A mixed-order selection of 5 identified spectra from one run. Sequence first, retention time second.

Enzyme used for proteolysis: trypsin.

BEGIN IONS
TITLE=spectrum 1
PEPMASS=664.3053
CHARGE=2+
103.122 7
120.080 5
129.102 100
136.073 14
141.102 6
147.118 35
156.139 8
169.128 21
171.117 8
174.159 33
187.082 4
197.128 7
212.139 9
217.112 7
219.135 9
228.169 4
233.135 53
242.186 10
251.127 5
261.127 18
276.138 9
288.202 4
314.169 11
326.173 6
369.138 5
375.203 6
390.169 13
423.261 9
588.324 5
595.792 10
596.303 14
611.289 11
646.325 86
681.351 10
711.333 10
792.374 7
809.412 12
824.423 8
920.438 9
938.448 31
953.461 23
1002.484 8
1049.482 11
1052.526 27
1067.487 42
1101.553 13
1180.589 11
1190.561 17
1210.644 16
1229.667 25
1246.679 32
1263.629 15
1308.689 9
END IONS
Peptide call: M[+15.9949]LEEQEEYIK [99%]
Fragment ions: 129.102 = y1-H2O, 136.073 = imm Y, 197.128 = b2-CH4SO, 233.135 = a2, 242.186 = y2-H2O, 261.127 = b2, 326.173 = b3-CH4SO, 390.169 = b3, 423.261 = y3, 681.351 = y5, 792.374 = y6-NH3, 809.412 = y6, 920.438 = y7-H2O, 938.448 = y7, 1049.482 = y8-H2O, 1067.487 = y8, 1180.589 = y9
RT (min): 12.9

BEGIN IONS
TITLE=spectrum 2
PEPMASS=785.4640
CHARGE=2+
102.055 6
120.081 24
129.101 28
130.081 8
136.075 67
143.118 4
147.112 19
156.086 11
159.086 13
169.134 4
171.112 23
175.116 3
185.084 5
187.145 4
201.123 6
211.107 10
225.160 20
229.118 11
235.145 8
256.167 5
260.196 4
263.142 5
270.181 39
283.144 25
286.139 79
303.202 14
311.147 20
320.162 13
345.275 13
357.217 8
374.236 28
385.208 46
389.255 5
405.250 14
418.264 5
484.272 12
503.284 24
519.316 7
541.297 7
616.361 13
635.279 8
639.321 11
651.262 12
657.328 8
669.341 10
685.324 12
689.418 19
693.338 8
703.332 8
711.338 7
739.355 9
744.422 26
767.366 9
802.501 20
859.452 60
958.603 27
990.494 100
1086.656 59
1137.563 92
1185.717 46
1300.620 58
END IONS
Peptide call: [+42.0106]-SVGVVGAGVIGLTSALK [99%]
Fragment ions: 102.055 = a1, 129.101 = y1-H2O, 147.112 = y1, 201.123 = a2, 211.107 = b2-H2O, 229.118 = b2, 256.167 = int VGV, 260.196 = y2, 270.181 = int GVI, 286.139 = b3, 385.208 = b4, 418.264 = y4, 484.272 = b5, 519.316 = y5, 541.297 = b6, 689.418 = y7, 802.501 = y8, 1086.656 = y12, 1185.717 = y13
RT (min): 84.8

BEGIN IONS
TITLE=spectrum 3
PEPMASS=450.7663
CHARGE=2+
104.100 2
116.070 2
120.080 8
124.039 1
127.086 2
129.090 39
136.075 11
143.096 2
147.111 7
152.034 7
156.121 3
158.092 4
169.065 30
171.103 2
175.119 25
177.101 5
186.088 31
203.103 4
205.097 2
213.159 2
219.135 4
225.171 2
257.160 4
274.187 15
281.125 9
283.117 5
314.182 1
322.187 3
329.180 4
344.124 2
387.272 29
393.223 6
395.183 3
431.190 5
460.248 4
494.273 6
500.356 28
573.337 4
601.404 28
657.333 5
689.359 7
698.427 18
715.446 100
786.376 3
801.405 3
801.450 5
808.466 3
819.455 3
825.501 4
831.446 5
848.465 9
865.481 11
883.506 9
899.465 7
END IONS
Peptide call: GQNTLIVR [99%]
Fragment ions: 158.092 = a2, 175.119 = y1, 186.088 = b2, 213.159 = int IV, 257.160 = y2-NH3, 274.187 = y2, 329.180 = int NTL, 387.272 = y3, 500.356 = y4, 601.404 = y5, 698.427 = y6-NH3, 715.446 = y6, 825.501 = y7-H2O
RT (min): 9.7

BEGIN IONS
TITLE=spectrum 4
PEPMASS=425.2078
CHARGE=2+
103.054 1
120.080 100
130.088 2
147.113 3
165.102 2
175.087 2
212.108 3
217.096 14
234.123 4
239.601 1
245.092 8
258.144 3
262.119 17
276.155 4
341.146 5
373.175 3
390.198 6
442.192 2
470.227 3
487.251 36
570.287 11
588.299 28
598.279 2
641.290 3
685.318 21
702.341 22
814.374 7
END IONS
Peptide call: FNPSQEK [95%]
Fragment ions: 120.080 = imm F, 130.088 = y1-NH3, 147.113 = y1, 234.123 = a2, 245.092 = b2-NH3, 258.144 = y2-H2O, 262.119 = b2, 276.155 = y2, 442.192 = int PSQE, 570.287 = y5-H2O, 588.299 = y5, 685.318 = y6-NH3, 702.341 = y6
RT (min): 5.6

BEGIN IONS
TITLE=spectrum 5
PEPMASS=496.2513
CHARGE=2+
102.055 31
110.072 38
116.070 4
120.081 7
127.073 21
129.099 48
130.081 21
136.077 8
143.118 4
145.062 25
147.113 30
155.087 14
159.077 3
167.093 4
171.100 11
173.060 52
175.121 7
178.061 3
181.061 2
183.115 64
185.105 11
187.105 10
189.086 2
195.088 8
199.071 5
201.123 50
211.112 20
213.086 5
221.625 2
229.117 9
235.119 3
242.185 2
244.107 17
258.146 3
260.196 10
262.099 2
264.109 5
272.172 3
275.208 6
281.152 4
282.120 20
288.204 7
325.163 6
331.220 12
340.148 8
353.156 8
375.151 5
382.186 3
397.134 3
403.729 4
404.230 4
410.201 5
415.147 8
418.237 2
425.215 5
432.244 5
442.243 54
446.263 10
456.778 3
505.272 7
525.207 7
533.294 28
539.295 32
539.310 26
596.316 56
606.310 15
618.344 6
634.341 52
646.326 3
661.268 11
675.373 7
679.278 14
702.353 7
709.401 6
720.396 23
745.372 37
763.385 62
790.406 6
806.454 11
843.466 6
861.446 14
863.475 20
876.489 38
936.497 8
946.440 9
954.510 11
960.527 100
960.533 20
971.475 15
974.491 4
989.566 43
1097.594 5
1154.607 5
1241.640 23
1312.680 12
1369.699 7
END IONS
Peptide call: EVETSDALK [99%]
Fragment ions: 102.055 = a1, 147.113 = y1, 201.123 = a2, 211.112 = b2-H2O, 229.117 = b2, 242.185 = y2-H2O, 258.146 = y5-H2O++, 260.196 = y2, 340.148 = b3-H2O, 375.151 = int TSDA, 446.263 = y4, 533.294 = y5, 634.341 = y6, 661.268 = b6, 745.372 = y7-H2O, 763.385 = y7
RT (min): 6.5